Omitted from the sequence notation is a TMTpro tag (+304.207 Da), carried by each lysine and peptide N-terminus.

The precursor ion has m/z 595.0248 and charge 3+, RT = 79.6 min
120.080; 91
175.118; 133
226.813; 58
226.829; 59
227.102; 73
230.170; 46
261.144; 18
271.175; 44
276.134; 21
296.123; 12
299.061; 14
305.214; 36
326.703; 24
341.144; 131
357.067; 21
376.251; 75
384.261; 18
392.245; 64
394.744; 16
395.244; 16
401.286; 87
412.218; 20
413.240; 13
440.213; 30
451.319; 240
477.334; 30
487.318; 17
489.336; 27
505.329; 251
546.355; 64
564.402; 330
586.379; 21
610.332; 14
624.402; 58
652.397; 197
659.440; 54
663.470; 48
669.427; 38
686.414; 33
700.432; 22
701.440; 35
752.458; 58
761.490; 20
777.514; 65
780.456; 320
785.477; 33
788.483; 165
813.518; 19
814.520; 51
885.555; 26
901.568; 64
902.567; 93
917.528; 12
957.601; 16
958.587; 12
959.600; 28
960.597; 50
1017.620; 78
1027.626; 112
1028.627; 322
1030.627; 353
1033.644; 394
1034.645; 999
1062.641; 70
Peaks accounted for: 120.080 -> immonium F, 305.214 -> cleaved tag, 341.144 -> int PEN, 392.245 -> b1, 440.213 -> int PENV, 451.319 -> y1, 477.334 -> a2, 487.318 -> b2-H2O, 505.329 -> b2, 564.402 -> y2, 624.402 -> a3, 652.397 -> b3, 663.470 -> y3, 752.458 -> a4, 777.514 -> y4, 780.456 -> b4
Interpretation: SLFQPENVLK
Match probability: 99%
Not ruled out: none close
Elemental formula: C70[13C]14H137N15[15N]4O22; Monoisotopic mass: 1782.0537 Da; Precursor error: -0.6 ppm; Explained intensity: 33%; Bond coverage: 8 of 9; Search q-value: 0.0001; Species: Bdellovibrio bacteriovorus; Precursor neutral mass: 1782.053 Da; Order taken from the database: P5-E6
Likely also present: ALGIELLR [z=2] - 175.118 -> y1, 401.286 -> y3, 489.336 -> b2, 546.355 -> b3, 659.440 -> b4, 700.432 -> y6, 788.483 -> b5, 813.518 -> y7, 901.568 -> b6

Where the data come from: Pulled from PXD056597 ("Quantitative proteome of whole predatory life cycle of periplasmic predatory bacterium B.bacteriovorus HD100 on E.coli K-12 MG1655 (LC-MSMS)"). Sample species: Bdellovibrio bacteriovorus HD100. Conditions of this sample: strain: HD100 and K-12 MG1655; material: cell pellet; genotype: wild type; medium: Ca/HEPES buffer. enzyme=trypsin. Acquisition was done on Orbitrap Fusion Lumos.